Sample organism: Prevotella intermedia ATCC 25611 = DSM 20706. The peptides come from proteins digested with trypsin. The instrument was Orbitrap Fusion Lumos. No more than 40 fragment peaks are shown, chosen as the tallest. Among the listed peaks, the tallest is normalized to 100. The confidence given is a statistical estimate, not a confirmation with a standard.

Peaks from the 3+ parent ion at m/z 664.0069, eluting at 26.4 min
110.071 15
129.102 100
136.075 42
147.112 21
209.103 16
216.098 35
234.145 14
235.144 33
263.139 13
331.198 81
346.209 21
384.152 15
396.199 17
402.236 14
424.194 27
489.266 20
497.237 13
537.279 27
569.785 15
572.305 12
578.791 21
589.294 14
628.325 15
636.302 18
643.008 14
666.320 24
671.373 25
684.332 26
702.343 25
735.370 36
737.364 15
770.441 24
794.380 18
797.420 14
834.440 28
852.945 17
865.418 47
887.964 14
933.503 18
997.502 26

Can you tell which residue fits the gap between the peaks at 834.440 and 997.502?
A difference of 163.062 is observed; it matches tyrosine (Y), residue mass 163.063.

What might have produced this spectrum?
1) SQAHIEAGAKYVVM(ox)SAPSK, 0.99

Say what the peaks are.
y1 at 147.112 | y2 at 234.145 | y3 at 331.198 | y4 at 402.236 | y5 at 489.266 | y6 at 636.302 | y7 at 735.370 | y8 at 834.440 | y9 at 997.502 | y17++ at 887.964 | b2 at 216.098 | b4 at 424.194 | b5 at 537.279 | b6 at 666.320 | b7 at 737.364 | b8 at 794.380 | b9 at 865.418 | b11++ at 578.791 | b12++ at 628.325 | y1-H2O at 129.102 | y6-CH4SO at 572.305 | y7-CH4SO at 671.373 | y8-CH4SO at 770.441 | y9-CH4SO at 933.503 | b11-H2O++ at 569.785 | a4 at 396.199 | int. AH at 209.103 | int. YV-CO at 235.144 | int. YV at 263.139 | imm. H at 110.071 | imm. Y at 136.075

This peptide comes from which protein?
Glyceraldehyde-3-phosphate dehydrogenase (gap, A0A0S3UIF6), residues 110 to 128 (shared; other genes: 1).